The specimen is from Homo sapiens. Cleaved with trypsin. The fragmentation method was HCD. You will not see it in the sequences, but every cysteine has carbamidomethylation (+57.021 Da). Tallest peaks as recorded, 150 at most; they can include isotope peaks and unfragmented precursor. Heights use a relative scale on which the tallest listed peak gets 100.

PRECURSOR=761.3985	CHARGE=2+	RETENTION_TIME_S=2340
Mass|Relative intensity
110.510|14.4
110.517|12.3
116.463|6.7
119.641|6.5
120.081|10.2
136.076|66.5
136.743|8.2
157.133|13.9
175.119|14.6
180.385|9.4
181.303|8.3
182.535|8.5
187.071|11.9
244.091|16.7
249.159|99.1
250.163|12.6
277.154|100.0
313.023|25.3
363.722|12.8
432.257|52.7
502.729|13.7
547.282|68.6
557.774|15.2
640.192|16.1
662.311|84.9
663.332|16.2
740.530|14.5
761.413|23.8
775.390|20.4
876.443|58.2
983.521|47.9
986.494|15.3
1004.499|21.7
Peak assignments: y1 +R 175.12, y4 +TVG 432.26, y5 +D 547.28, y6 +N[Deamidated] 662.31, y7 +L 775.39, y8 +T 876.44, y9 +Q 1004.50, b2 +LY 277.15, y9-H2O 986.49, y10-H2O++ 557.77, a2 249.16, immonium Y 136.08, a2 13C 250.16
Leading candidate: LYLQQTLN[Deamidated]DTVGR - 99%
Mods: deamidation on N8 | Formula: C66H108N18O23 | Calculated mass: 1520.7835 Da | Matched intensity: 68% | Protein match: Hypoxia-inducible factor 1-alpha inhibitor (HIF1AN, Q9NWT6) | Position in protein: 144-156 | Organism: Homo sapiens | Neutral mass: 1520.782 Da | Residues the ladder does not order: L1-Y2, L3-Q4, T10-G12